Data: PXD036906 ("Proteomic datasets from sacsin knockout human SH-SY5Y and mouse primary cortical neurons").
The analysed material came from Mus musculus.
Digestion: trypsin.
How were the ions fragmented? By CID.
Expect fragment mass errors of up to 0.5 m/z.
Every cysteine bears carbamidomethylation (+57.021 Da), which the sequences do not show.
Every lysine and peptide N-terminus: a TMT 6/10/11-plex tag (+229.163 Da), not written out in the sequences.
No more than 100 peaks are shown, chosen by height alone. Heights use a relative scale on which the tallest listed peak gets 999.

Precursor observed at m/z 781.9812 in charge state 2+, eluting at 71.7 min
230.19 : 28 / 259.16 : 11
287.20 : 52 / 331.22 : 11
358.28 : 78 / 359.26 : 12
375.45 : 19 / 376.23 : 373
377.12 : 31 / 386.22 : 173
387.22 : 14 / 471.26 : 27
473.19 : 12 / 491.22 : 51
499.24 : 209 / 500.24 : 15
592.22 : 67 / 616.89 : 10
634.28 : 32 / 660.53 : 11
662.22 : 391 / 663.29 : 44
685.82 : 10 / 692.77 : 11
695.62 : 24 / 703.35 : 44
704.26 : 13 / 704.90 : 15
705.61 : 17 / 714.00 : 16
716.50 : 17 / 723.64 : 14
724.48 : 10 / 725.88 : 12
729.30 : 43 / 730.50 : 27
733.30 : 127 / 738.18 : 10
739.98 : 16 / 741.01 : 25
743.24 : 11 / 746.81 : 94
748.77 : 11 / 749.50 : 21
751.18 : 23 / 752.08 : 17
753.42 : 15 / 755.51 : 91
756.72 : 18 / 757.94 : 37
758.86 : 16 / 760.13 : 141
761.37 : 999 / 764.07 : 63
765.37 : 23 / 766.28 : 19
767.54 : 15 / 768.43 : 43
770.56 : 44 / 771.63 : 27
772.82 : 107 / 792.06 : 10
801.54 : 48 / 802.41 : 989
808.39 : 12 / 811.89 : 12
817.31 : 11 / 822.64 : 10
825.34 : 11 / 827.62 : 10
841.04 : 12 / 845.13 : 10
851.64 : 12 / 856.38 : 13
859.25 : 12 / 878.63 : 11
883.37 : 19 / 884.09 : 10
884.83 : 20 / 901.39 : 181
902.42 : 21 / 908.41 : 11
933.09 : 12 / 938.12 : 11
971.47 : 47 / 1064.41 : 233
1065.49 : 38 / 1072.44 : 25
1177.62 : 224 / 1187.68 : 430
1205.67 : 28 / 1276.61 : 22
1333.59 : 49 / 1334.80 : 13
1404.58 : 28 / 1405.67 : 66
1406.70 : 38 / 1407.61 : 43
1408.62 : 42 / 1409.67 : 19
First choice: GVIYVPLTDK
Confidence in the match: secure, 99%
PTMs: only the fixed ones; Elemental formula: C68[13C]8H125N13[15N]2O19; Theoretical neutral mass: 1561.9485 Da; Precursor error: -0.4 ppm; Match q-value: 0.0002; Peptide ends: one end was not made by the enzyme; Residues whose order the peaks leave open: P6-L7
Ions assigned:
b1	287.20
y1	376.23
y1 13C	377.12
b2	386.22
b2 13C	387.22
a3	471.26
y2	491.22
b3	499.24
b3 13C	500.24
y3	592.22
a4	634.28
b4	662.22
b4 13C	663.29
a5	733.30
b5	761.37
prec-H2O++	772.82
y5	802.41
y6	901.39
y6 13C	902.42
b7	971.47
y7	1064.41
y7 13C	1065.49
b8	1072.44
y8	1177.62
b9	1187.68
y9	1276.61